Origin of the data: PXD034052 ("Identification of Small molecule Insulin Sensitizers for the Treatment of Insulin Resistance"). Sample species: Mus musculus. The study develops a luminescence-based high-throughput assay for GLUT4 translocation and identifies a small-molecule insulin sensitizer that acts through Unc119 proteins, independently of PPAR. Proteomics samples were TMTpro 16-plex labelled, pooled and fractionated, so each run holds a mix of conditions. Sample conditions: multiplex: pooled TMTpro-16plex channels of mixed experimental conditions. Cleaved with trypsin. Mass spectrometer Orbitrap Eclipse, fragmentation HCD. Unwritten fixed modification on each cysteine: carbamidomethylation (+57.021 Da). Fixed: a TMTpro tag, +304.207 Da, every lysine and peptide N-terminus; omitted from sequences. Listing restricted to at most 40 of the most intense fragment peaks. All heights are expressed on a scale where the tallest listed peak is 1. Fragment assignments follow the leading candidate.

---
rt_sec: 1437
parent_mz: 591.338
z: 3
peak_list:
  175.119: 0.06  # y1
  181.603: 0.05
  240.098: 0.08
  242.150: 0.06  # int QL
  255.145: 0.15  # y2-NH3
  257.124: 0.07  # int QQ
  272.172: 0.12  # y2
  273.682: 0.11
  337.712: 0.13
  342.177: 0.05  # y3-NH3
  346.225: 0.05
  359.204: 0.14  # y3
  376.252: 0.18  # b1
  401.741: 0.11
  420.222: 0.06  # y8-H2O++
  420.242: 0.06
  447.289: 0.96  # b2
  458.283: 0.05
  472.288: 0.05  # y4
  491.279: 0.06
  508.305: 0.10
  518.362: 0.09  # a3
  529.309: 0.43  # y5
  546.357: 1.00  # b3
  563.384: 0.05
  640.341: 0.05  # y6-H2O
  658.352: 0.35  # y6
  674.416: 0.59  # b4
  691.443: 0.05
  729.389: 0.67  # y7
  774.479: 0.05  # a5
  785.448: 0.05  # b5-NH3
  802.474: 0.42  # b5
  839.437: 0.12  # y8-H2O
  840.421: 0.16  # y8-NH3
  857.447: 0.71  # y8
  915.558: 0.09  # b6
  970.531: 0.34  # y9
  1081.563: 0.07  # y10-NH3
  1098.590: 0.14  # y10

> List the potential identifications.
AAVQQLQAEGLSPR - 0.99

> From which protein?
Carbonyl reductase [NADPH] 3 (Cbr3, Q8K354), residues 45 to 58.

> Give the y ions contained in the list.
y1, y2, y3, y4, y5, y6, y7, y8, y9 and y10.

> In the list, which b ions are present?
b1, b2, b3, b4, b5 and b6.

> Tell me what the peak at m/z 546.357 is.
m/z 546.357 is labelled b3, which refers to the first 3 residues (AAV), charge 1+.